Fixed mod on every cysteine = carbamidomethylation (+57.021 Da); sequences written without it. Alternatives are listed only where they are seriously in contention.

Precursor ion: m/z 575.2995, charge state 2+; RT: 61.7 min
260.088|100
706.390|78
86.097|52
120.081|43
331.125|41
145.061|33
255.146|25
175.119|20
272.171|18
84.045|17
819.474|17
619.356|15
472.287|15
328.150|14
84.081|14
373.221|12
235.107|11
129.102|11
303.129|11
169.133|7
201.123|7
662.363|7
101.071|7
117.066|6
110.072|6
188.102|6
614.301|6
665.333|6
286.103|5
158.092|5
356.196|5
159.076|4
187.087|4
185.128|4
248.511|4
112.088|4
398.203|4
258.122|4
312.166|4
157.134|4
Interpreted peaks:
m/z 175.119: y1+ +R
m/z 272.171: y2+ +P
m/z 373.221: y3+ +T
m/z 472.287: y4+ +V
m/z 619.356: y5+ +F
m/z 706.390: y6+ +S
m/z 819.474: y7+ +I
m/z 145.061: b2+ +SG
m/z 260.088: b3+ +D
m/z 331.125: b4+ +A
m/z 158.092: y1-NH3+
m/z 255.146: y2-NH3+
m/z 356.196: y3-NH3+
m/z 117.066: a2+
m/z 303.129: a4+
m/z 157.134: internal AI-CO
m/z 185.128: internal AI
m/z 201.123: internal IS
m/z 235.107: internal SF
m/z 86.097: imm L/I
m/z 112.088: imm R-NH3
m/z 120.081: imm F
Matches:
1. SGDAISFVTPR - 99%
Mods: none | Formula: C50H80N14O17 | Theoretical neutral mass: 1148.5826 Da | Bond coverage: 9 of 10 | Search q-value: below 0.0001 | Precursor neutral mass: 1148.584 Da | Order taken from the database: S1-G2

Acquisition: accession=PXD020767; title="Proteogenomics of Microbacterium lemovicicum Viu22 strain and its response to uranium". Source species: Microbacterium sp. LEw-1055. Recorded for this sample: strain: Viu22. The proteins underwent trypsin digestion. These spectra were measured on Q Exactive HF.